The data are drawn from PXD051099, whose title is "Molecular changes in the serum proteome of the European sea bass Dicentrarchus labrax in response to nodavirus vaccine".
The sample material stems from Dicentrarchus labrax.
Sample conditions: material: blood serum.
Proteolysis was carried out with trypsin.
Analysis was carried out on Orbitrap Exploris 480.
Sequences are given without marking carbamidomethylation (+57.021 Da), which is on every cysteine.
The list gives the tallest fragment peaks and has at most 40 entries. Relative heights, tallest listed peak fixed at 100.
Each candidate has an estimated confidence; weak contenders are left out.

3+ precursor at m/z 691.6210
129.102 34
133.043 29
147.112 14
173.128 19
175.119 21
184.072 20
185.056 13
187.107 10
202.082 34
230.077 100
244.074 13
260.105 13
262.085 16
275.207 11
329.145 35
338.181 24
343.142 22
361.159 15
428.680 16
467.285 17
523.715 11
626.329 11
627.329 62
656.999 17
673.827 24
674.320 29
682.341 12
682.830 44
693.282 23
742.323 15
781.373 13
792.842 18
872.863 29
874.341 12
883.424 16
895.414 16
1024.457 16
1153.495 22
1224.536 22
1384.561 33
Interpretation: NDVCTVCAEENCSMQKK
Match confidence: 0.99
Backbone bonds with an ion: 12 of 16; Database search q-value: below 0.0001; Source protein: NTR domain-containing protein (A0A8C4F0G1); Location: 306-322; Measured neutral mass: 2071.841 Da
Fragment annotation: y1-H2O at 129.102 | immonium C(cam) at 133.043 | y1 at 147.112 | a2 at 202.082 | b2 at 230.077 | internal CT-H2O at 244.074 | internal VC at 260.105 | internal CT at 262.085 | y2 at 275.207 | b3 at 329.145 | y12^2+ at 742.323 | y6 at 781.373 | y13^2+ at 792.842 | y14^2+ at 872.863 | y7 at 895.414 | y8 at 1024.457 | y9 at 1153.495 | y10 at 1224.536 | y11 at 1384.561